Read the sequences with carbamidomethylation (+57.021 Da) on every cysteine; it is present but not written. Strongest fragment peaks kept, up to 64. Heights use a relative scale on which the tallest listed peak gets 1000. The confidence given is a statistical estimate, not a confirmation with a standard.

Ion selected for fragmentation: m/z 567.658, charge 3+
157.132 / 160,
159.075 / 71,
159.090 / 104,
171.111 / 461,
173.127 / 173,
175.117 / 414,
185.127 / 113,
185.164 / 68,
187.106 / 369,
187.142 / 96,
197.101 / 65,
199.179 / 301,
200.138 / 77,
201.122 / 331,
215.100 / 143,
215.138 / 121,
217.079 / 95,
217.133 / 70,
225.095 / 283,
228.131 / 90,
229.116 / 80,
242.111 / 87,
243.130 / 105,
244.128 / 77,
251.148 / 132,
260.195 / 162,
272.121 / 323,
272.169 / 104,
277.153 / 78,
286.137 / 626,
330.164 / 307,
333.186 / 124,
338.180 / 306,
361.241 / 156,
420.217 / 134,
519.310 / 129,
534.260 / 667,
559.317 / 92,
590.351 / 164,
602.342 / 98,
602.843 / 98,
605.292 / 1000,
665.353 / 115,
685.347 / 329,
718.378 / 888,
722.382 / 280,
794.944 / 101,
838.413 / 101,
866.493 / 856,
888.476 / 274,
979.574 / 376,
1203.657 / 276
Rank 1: LGDVLSHLYLASATLK
Probability: 99%
Close rivals: none in contention
Formula: C78H129N19O23 | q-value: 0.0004 | Stretches of unproven order: L1-G2, V4-L5, S6-H7, Y9-L10, S12-A13, L15-K16
Fragment matches:
m/z 171.111: b2
m/z 260.195: y2
m/z 272.121: int GDV
m/z 286.137: b3
m/z 338.180: int LSH
m/z 361.241: y3
m/z 519.310: y5
m/z 590.351: y6
m/z 602.342: y11^2
m/z 602.843: y11^2 iso1
m/z 722.382: b7
m/z 866.493: y8
m/z 979.574: y9
m/z 1203.657: y11

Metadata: Digest: trypsin. Source instrument: Q Exactive.